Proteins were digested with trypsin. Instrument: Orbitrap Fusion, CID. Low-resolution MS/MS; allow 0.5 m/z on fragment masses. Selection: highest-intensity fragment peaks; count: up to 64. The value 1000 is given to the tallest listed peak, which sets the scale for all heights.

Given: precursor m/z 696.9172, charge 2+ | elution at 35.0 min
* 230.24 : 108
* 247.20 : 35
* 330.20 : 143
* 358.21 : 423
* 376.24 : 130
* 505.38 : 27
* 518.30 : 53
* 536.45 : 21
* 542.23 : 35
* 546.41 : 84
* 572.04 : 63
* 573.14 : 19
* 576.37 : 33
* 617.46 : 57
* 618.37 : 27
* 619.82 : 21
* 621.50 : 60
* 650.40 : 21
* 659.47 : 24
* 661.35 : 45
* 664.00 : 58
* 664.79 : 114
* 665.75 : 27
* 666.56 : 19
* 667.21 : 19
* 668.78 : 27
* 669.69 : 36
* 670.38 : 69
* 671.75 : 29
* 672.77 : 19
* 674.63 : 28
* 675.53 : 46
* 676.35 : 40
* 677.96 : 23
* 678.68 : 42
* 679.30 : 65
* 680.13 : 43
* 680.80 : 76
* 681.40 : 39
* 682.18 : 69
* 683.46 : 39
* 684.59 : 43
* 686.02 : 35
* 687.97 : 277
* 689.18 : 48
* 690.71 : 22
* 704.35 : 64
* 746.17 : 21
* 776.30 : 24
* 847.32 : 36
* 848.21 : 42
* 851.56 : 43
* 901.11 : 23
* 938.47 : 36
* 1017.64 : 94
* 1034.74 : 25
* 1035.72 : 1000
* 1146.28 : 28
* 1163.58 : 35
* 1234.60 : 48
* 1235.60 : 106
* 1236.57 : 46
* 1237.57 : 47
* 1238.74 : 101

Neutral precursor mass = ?
With 1.00728 as the proton mass, (m/z − 1.00728) × 2 = 1391.820 Da.

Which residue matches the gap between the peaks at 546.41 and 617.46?
Here the gap is 71.05, a match for alanine (A) with its residue mass of 71.04.

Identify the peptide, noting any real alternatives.
[+229.1629]-QPSFSAK[+42.0106]K[+229.1629]
Chance of being right: 99%

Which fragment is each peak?
330.20 a1
358.21 b1
376.24 y1
542.23 b3
546.41 y2
617.46 y3
618.37 y3 iso1
661.35 a4
687.97 prec-H2O++
704.35 y4
776.30 b5
847.32 b6
851.56 y5
938.47 y6
1017.64 b7
1035.72 y7

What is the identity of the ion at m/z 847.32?
Ion b6 is the peak at m/z 847.32: the first 6 residues (QPSFSA), charge 1+.

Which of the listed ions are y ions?
y1, y2, y3, y4, y5, y6 and y7.